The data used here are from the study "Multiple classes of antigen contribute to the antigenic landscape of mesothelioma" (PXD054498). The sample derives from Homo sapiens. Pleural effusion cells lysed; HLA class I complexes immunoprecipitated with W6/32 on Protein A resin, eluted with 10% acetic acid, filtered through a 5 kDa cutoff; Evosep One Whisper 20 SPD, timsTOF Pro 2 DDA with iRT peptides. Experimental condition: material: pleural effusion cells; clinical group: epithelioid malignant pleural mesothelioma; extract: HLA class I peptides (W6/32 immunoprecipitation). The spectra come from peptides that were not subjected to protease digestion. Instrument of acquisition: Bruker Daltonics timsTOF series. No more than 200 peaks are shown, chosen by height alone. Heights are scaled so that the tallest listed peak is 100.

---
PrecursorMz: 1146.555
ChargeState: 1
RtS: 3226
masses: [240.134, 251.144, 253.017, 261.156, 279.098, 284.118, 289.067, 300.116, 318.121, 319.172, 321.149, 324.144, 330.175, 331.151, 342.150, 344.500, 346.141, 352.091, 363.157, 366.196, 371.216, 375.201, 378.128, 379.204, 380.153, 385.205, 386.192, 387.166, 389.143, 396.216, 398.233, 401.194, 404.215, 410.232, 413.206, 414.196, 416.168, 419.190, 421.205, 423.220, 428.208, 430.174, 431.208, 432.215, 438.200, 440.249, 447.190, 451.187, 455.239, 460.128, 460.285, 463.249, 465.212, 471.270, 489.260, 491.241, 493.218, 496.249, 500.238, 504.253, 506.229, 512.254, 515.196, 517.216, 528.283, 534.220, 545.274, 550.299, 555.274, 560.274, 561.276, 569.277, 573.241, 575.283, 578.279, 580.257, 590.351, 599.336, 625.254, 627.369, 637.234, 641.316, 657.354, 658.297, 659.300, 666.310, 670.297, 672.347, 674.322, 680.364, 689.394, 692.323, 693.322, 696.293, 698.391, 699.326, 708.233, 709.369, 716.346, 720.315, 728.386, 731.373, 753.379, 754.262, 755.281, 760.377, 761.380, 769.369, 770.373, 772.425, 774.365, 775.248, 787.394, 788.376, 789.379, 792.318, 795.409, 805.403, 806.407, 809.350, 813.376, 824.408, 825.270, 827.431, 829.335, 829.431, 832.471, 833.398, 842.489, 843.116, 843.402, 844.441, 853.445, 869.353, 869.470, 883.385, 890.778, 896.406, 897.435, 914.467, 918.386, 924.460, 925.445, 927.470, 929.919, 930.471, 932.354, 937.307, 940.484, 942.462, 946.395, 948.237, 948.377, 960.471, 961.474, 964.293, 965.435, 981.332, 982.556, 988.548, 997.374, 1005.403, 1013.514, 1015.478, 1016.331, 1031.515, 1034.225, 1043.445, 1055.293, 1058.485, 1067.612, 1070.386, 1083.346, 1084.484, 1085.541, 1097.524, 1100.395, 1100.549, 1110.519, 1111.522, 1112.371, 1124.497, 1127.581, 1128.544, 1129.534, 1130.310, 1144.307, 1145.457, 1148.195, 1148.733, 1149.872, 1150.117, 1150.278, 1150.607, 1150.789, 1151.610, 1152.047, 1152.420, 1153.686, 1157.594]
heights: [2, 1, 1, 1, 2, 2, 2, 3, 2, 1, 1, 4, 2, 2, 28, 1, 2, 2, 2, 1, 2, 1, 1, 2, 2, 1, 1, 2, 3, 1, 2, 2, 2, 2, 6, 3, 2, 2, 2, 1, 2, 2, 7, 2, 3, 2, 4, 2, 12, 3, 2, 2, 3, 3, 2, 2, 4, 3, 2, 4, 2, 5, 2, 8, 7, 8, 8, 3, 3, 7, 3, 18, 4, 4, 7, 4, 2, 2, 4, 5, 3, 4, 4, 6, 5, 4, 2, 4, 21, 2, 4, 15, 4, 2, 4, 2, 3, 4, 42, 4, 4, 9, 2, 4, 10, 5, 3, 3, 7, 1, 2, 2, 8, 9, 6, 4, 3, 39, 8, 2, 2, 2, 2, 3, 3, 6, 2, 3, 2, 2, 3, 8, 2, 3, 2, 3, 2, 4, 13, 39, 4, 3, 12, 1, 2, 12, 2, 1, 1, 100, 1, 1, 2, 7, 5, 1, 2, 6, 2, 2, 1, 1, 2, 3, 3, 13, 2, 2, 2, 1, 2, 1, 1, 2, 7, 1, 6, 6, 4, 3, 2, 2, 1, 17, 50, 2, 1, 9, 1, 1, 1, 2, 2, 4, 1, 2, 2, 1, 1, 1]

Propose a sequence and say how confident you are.
1) DTTIFNLHW	very strong, 99%

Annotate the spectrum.
342.150 [y2]; 455.239 [y3]; 569.277 [y4]; 716.346 [y5]; 829.431 [y6]; 930.471 [y7]; 1031.515 [y8]; 318.121 [b3]; 431.208 [b4]; 578.279 [b5]; 692.323 [b6]; 805.403 [b7]; 942.462 [b8]; 324.144 [y2-H2O]; 699.326 [y5-NH3]; 1013.514 [y8-H2O]; 413.206 [b4-H2O]; 560.274 [b5-H2O]; 674.322 [b6-H2O]; 787.394 [b7-H2O]; 788.376 [b7-NH3]; 924.460 [b8-H2O]; 925.445 [b8-NH3]; 914.467 [a8]; 1128.544 [precursor-H2O]; 1129.534 [precursor-NH3]; 251.144 [internal-LH]; 261.156 [internal-IF]; 375.201 [internal-IFN]; 463.249 [internal-TTIF]; 512.254 [internal-FNLH]; 432.215 [b4 M+1]; 561.276 [b5-H2O M+1]; 693.322 [b6 M+1]; 789.379 [b7-NH3 M+1]; 806.407 [b7 M+1]

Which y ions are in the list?
y2, y3, y4, y5, y6, y7 and y8.

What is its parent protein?
Lysine-specific demethylase 3A (KDM3A, Q9Y4C1), residues 666 to 674.

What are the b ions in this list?
b3, b4, b5, b6, b7 and b8.